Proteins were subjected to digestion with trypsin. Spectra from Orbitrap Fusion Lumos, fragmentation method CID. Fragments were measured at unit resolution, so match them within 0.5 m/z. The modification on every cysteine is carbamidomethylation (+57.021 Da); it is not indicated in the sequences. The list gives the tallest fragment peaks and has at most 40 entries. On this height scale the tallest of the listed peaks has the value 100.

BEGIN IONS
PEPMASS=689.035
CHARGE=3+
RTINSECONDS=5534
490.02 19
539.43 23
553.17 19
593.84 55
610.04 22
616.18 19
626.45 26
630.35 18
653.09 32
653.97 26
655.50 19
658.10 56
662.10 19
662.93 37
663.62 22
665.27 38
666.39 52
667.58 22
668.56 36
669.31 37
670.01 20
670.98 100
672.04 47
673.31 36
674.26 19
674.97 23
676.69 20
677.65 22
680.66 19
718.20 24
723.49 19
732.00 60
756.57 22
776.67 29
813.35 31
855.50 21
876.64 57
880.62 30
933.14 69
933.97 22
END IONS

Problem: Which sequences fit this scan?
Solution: SILEANLHQVEIDLESVR
ID confidence: near certain, 99%

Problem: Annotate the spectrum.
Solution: {"553.17": "b10^2", "662.93": "y11^2", "718.20": "y6", "732.00": "b13^2", "776.67": "y13^2", "876.64": "y15^2", "933.14": "y16^2"}

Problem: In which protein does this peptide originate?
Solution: Myosin tail domain-containing protein (PIBRA_LOCUS14092, A0A9P0XKM4, Pieris brassicae), residues 252 to 269 (not unique: other genes encoding it, 2).